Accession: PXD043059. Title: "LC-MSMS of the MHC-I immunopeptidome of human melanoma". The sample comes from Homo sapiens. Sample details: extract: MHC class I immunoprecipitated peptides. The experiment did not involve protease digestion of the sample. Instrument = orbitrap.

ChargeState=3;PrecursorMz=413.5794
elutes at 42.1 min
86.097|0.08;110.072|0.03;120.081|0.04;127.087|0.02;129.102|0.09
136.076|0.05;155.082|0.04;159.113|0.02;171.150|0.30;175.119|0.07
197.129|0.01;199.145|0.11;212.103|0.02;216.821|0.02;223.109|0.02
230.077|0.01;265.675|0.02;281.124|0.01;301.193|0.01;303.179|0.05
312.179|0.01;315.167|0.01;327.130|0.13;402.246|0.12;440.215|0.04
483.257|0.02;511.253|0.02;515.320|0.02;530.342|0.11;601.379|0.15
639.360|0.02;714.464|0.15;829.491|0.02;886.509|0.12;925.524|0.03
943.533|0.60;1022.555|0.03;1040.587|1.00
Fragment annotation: 1040.587 = y10, 943.533 = y9, 171.150 = a2, 714.464 = y6, 601.379 = y5, 327.130 = int(PGGD), 402.246 = y3, 886.509 = y8, 530.342 = y4, 199.145 = b2, 86.097 = L/I immonium, 175.119 = y1, 303.179 = y2, 440.215 = int(PGGDL), 155.082 = int(PG), 925.524 = y9-H2O, 212.103 = int(PGG), 829.491 = y7, 265.675 = y4^2, 127.087 = int(PG-CO), 511.253 = int(PGGDLA), 230.077 = int(GGD), 197.129 = int(VP), 301.193 = y5^2
Best candidate: VVPGGDLAKVQR
Confidence in the match: 0.99
Modifications: none; Formula: C54H95N17O16; Calculated monoisotopic mass: 1237.7143 Da; Cleavages seen: 10 of 11; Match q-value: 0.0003; Neutral mass: 1237.716 Da